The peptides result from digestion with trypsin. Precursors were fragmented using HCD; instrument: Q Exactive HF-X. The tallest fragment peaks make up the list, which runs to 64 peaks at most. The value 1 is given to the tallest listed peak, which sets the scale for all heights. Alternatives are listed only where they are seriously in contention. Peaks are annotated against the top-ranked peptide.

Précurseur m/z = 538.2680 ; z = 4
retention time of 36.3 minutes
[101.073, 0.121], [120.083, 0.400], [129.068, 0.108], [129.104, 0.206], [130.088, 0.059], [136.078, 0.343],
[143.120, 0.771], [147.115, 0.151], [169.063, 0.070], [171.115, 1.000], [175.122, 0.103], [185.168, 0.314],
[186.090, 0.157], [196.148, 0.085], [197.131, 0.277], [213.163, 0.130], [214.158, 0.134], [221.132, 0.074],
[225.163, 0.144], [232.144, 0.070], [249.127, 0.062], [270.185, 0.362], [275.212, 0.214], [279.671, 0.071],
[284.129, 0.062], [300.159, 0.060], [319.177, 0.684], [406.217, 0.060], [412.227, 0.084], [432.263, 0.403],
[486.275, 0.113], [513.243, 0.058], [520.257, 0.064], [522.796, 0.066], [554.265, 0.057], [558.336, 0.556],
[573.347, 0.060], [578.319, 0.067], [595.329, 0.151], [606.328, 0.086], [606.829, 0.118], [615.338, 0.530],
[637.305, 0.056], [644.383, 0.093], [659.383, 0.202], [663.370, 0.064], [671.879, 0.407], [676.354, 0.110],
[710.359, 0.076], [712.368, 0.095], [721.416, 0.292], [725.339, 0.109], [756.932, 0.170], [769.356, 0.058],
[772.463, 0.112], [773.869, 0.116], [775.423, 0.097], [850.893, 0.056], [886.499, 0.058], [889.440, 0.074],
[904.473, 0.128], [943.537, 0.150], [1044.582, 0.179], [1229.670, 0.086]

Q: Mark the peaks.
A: y1 175.122, y2 232.144, y3 319.177, y4 432.263, y5 595.329, y6 710.359, y12++ 725.339, y13++ 773.869, y14+++ 554.265, b13-H2O++ 769.356, b14-H2O++ 850.893, a1 101.073, a2 214.158, imm. F 120.083, imm. Y 136.078

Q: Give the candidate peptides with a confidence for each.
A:
1) QIFTNPHEKETDDYISGR, probability 99%
Likely interfering peptide: VAVIGQTGNLTPADKK (3+), giving y1 147.115, b2 171.115, b3 270.185, y2 275.212, y5 558.336, y6 659.383, y7 772.463, y9 943.537, y10 1044.582, y12 1229.670